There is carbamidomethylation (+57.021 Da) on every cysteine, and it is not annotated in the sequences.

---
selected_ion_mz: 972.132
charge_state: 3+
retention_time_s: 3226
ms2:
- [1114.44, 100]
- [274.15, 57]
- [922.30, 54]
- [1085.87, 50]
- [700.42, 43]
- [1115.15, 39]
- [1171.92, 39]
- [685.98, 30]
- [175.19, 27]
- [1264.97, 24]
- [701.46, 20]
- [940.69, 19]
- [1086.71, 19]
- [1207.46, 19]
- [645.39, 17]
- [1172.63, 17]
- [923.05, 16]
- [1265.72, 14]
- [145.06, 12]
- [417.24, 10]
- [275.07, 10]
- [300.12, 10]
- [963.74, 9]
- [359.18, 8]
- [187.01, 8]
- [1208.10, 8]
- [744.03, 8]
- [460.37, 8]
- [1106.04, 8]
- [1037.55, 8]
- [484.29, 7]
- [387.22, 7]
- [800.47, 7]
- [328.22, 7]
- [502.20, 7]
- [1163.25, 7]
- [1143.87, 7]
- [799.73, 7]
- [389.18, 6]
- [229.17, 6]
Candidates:
- SGEIDADGPETPFIDAEAQRDPTAAGKR: 90%
Monoisotopic mass: 2913.3741 Da | Explained intensity: 64% | Bond coverage: 9 of 27 | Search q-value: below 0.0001 | Taxon: Mycolicibacterium smegmatis | Measured neutral mass: 2913.374 Da | Order not shown by the fragments: S1-G2, D5-A6, P9-T11, P12-D21, P22-K27
Fragment annotation:
y21++	1114.44
b3+	274.15
y17++	922.30
y20++	1085.87
y7+	700.42
y22++	1171.92
y13++ or y19-H2O+++	685.98
y1+	175.19
y24++	1264.97
y7+ isotope	701.46
y23++ or b23++	1207.46
b2+	145.06
b19-H2O++ or y18-H2O++	963.74
a4+	359.18
b4+	387.22

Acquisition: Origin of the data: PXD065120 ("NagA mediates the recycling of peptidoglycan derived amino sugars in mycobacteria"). Sample from Mycolicibacterium smegmatis. Sample details: material: whole cells; medium: Middlebrook 7H9; time: mid-exponential phase (OD600 0.8); genotype: wild type. Protease: trypsin. Measurements were performed with Orbitrap Fusion as the instrument. The fragment scans are low resolution (about ±0.5 m/z).